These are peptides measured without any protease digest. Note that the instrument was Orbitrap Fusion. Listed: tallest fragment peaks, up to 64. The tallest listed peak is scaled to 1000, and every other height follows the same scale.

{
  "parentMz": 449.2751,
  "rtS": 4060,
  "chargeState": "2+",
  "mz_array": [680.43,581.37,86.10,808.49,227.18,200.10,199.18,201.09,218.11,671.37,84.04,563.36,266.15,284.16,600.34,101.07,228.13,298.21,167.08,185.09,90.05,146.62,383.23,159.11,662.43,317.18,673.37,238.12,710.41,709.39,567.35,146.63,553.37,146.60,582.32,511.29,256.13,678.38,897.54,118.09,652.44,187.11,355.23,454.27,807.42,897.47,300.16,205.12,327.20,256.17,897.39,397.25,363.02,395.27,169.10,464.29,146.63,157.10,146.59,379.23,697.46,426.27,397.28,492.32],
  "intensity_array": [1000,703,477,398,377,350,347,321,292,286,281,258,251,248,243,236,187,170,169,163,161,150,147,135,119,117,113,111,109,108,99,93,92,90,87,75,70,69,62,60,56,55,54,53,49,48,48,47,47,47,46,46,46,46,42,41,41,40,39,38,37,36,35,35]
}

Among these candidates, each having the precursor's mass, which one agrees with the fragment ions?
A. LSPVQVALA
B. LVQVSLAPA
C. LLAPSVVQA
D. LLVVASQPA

Selected: C, LLAPSVVQA. The b and y ion matches total 3 for A, 3 for B, 11 for C and 5 for D.

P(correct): 99%
Fragment matches: 84.04 = imm(Q-NH3); 86.10 = imm(L/I); 90.05 = y1; 101.07 = imm(Q); 157.10 = int PS-CO; 159.11 = int SV-CO; 167.08 = int PS-H2O; 169.10 = int AP; 185.09 = int PS; 187.11 = int SV; 199.18 = a2; 200.10 = y2-H2O; 201.09 = y2-NH3; 218.11 = y2; 227.18 = b2; 228.13 = int VQ; 238.12 = int APS-H2O; 256.13 = int APS; 266.15 = int PSV-H2O; 284.16 = int PSV; 298.21 = b3; 300.16 = y3-NH3; 317.18 = y3; 327.20 = int VVQ; 383.23 = int PSVV; 395.27 = b4; 464.29 = b5-H2O; 511.29 = int PSVVQ; 553.37 = a6; 563.36 = b6-H2O; 581.37 = b6; 582.32 = y6-H2O; 600.34 = y6; 652.44 = a7; 662.43 = b7-H2O; 671.37 = y7; 680.43 = b7; 808.49 = b8; 897.54 = precursor